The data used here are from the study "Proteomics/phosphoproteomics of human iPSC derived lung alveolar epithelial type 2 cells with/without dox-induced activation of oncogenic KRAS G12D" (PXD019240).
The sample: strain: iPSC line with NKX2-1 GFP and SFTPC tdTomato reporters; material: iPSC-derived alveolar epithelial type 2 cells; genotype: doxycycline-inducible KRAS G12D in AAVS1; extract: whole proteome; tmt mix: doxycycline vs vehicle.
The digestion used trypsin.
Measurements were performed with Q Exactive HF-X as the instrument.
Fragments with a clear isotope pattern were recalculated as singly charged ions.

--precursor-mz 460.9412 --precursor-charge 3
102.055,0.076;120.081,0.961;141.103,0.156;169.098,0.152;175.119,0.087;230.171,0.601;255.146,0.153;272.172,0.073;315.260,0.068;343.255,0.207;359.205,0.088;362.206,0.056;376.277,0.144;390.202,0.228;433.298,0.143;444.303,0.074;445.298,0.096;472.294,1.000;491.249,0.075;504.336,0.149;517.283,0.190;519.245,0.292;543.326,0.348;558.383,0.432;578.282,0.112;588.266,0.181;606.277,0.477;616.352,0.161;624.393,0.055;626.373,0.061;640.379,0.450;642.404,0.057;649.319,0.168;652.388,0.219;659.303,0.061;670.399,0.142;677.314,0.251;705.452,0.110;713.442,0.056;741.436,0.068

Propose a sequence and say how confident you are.
(tmt)-LEPTAPALSPR 0.99

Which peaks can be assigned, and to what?
102.055 immonium E | 175.119 y1 | 230.171 tag ion | 255.146 y2-NH3 | 272.172 y2 | 315.260 a1 | 343.255 b1 | 359.205 y3 | 444.303 a2 | 472.294 b2 | 543.326 y5 | 640.379 y6 | 642.404 a4 | 652.388 b4-H2O | 670.399 b4 | 713.442 a5 | 741.436 b5

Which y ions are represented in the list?
y1, y2, y3, y5 and y6.

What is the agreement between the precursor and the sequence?
Taking 460.9398 as the calculated m/z, the error equals +3.0 ppm.

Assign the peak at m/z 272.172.
The peak at m/z 272.172 belongs to y2, i.e. the last 2 residues (PR), charge 1+.

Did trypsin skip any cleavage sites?
None.